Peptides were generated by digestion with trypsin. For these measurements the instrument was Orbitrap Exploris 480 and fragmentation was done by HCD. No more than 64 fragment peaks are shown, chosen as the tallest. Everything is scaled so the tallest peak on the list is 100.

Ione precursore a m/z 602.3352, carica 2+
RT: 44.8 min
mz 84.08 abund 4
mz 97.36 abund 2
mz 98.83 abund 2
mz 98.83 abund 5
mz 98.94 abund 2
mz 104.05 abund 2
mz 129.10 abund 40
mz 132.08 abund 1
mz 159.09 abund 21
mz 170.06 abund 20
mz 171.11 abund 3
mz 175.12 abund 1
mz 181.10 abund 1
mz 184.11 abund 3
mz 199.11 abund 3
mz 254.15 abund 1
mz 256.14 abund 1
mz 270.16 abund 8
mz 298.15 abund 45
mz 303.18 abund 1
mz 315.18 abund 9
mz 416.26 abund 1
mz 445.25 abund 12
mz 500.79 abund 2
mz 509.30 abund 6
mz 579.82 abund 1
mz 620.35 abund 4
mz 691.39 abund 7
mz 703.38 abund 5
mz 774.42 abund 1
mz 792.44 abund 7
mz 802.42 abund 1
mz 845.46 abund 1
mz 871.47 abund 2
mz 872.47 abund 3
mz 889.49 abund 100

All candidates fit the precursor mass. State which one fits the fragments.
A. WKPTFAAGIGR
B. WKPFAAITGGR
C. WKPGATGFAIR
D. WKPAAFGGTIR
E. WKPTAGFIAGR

E

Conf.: 99%
Labelled peaks:
* 889.49 = y9
* 298.15 = b2-NH3
* 159.09 = immonium W
* 445.25 = y9++
* 315.18 = b2
* 792.44 = y8
* 691.39 = y7
* 509.30 = y10++
* 620.35 = y6
* 84.08 = immonium K-NH3
* 199.11 = internal-PT
* 171.11 = internal-PT-CO
* 872.47 = y9-NH3
* 871.47 = y9-H2O
* 500.79 = y10-NH3++
* 303.18 = y3
* 416.26 = y4
* 175.12 = y1
* 181.10 = internal-PT-H2O